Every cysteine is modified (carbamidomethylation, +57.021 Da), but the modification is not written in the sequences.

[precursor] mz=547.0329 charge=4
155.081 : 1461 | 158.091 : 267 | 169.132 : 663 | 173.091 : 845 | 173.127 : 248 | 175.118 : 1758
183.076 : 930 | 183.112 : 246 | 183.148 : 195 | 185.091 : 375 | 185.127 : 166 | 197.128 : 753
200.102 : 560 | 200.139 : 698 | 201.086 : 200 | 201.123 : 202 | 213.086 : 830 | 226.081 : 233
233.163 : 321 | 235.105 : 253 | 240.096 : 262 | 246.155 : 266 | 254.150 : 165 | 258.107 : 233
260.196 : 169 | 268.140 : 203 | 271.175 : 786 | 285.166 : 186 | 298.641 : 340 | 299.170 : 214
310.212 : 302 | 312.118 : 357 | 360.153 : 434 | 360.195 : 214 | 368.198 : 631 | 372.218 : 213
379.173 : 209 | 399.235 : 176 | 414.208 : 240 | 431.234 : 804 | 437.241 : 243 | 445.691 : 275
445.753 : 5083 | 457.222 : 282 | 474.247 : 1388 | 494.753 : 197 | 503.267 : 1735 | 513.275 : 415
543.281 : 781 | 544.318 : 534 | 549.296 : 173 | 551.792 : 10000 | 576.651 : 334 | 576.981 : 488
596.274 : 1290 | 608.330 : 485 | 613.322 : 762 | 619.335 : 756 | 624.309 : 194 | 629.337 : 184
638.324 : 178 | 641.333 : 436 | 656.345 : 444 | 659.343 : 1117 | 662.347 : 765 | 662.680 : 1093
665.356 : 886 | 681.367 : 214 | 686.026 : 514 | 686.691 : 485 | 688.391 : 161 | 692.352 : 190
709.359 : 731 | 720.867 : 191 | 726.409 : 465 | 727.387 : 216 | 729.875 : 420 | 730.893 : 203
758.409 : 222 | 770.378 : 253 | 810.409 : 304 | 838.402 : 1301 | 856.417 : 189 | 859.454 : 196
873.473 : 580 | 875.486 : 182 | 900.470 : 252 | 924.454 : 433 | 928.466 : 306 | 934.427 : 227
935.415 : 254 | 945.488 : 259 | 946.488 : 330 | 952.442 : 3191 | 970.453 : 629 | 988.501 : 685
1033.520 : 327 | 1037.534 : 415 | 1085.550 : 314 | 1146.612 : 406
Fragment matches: 175.118 -> y1 +R, 246.155 -> y2 +A, 474.247 -> y4 +PM, 372.218 -> y6++ +IR, 445.753 -> y7++ +F, 503.267 -> y8++ +D, 551.792 -> y9++ +P, 368.198 -> y9+++, 608.330 -> y10++ +I, 665.356 -> y11++ +N, 729.875 -> y12++ +E, 576.651 -> y14+++ +RL, 619.335 -> y15+++ +Q, 662.347 -> y16+++ +E, 686.026 -> y17+++ +A, 201.086 -> b2 +EA, 856.417 -> b7, 970.453 -> b8 +N, 158.091 -> y1-NH3, 457.222 -> y4-NH3, 613.322 -> y5-NH3, 726.409 -> y6-NH3, 873.473 -> y7-NH3, 437.241 -> y7-NH3++, 988.501 -> y8-NH3, 494.753 -> y8-NH3++, 1085.550 -> y9-NH3, 543.281 -> y9-NH3++, 656.345 -> y11-H2O++, 720.867 -> y12-H2O++, 183.076 -> b2-H2O, 312.118 -> b3-H2O, 596.274 -> b5-H2O, 298.641 -> b5-H2O++, 709.359 -> b6-H2O, 838.402 -> b7-H2O, 952.442 -> b8-H2O, 173.091 -> a2, 185.091 -> internal PD-CO, 213.086 -> internal PD, 240.096 -> internal EQ-H2O, 258.107 -> internal EQ, 285.166 -> internal QR, 360.153 -> internal PDF, 399.235 -> internal RLE, 414.208 -> internal EQR, 513.275 -> internal RLEN, 629.337 -> internal PDFIR, 576.981 -> y14+++ isotope, 662.680 -> y16+++ isotope
Interpretation: EAEQRLENIPDFIRPMAR
Conf.: 0.99
Modifications: none | Formula: C94H153N29O29S | Error: -3.9 ppm | Intensity explained: 72% | Bond coverage: 14 of 17 | Source protein: Light-independent protochlorophyllide reductase subunit B-like C-terminal domain-containing protein (NITMOv2_0340, A0A0K2G743) | Protein positions: 202-219 | Measured neutral mass: 2184.102 Da

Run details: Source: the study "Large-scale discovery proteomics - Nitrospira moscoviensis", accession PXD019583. Organism: Nitrospira moscoviensis. The digesting enzyme was trypsin. Spectra were acquired on Q Exactive.